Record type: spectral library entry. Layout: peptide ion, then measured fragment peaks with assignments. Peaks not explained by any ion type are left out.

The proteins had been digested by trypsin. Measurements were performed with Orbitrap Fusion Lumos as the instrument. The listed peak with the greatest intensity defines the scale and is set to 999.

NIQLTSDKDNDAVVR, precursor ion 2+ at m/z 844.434
175.119	164	y1
200.139	632	a2
214.155	77	internal IQ-CO
228.134	235	b2
242.150	122	internal IQ
257.161	41	y2-NH3
274.188	38	y2
325.187	23	internal QLT-H2O
338.183	179	b3-H2O
339.167	71	b3-NH3
343.197	28	internal QLT
356.193	321	b3
373.256	40	y3
444.293	471	y4
458.747	31	y8++
469.277	35	b4
516.257	22	y9++
542.298	20	y5-NH3
559.320	49	y5
559.776	44	y10++
656.336	28	y6-NH3
673.361	425	y6
722.360	84	y13-NH3++
771.360	44	y7-NH3
788.390	254	y7
835.927	22	precursor-NH3++
899.462	30	y8-NH3
916.482	568	y8
1014.489	35	y9-NH3
1031.512	222	y9
1100.523	44	y10-H2O
1118.543	534	y10
1201.579	79	y11-H2O
1202.567	82	y11-NH3
1219.590	999	y11
1314.662	60	y12-H2O
1315.647	48	y12-NH3
1332.672	657	y12
1442.725	263	y13-H2O
1460.729	319	y13
1573.805	41	y14
Chance of being right: 0.99

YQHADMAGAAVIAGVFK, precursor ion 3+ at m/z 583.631
147.112	92	y1
157.133	60	internal IA-CO
185.128	91	internal IA
228.134	85	internal AGV
242.150	87	internal AAV
276.170	46	y2-H2O
294.181	382	y2
324.129	58	internal HAD
341.219	116	internal VIAG
393.251	46	y3
429.187	85	b3
450.270	275	y4
500.225	74	b4
521.309	678	y5
597.247	46	b5-H2O
615.252	218	b5
634.392	999	y6
733.462	532	y7
746.294	178	b6
804.497	293	y8
817.338	191	b7
874.352	685	b8
917.392	67	a9
932.554	121	y10
945.390	803	b9
1016.424	655	b10
1115.488	142	b11
Chance of being right: 0.99

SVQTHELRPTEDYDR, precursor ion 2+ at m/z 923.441
159.113	184	a2
175.119	976	y1
187.108	96	b2
212.102	74	internal QT-H2O
230.113	54	internal QT
239.114	86	internal TH
267.109	108	internal HE
273.117	94	y2-NH3
315.166	108	b3
368.155	121	internal THE
436.183	77	y3-NH3
453.210	900	y3
525.275	98	a5
553.276	116	b5
568.234	172	y4
582.785	103	y9++
682.317	346	b6
877.369	103	y7-H2O
895.381	751	y7
914.924	205	precursor-NH3++
934.481	135	b8-NH3
951.499	235	b8
1034.455	173	y8-NH3
1147.537	181	y9-NH3
1276.584	215	y10-NH3
1393.667	999	b12
1413.649	143	y11-NH3
1671.761	804	b14
Chance of being right: 0.99

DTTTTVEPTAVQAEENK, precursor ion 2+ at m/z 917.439
189.086	100	a2
199.070	122	b2-H2O
217.081	180	b2
261.155	112	y2
270.144	124	internal PTA
299.169	176	internal AVQ
300.117	328	b3-H2O
369.211	142	internal PTAV
372.186	93	y3-H2O
401.163	199	b4-H2O
428.213	90	internal VQAE
497.267	135	internal PTAVQ
502.211	266	b5-H2O
519.236	130	y4
590.272	351	y5
700.316	103	y6-H2O
701.305	180	y6-NH3
718.329	225	y6
817.401	111	y7
888.432	123	y8
1068.524	94	y10-H2O
1069.509	109	y10-NH3
1086.532	999	y10
1197.551	308	y11-H2O
1215.568	294	y11
1314.647	100	y12
Chance of being right: 0.99

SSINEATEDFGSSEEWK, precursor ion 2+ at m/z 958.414
270.145	372	b3-H2O
315.129	348	internal NEA
333.192	686	y2
346.124	278	internal TED
357.176	240	internal INE
444.221	226	y3-H2O
462.235	236	y3
531.242	254	b5
591.275	327	y4
678.308	438	y5
765.337	385	y6
822.360	591	y7
969.427	999	y8
1084.453	566	y9
1213.496	461	y10
1314.532	773	y11
1385.577	460	y12
Chance of being right: 0.99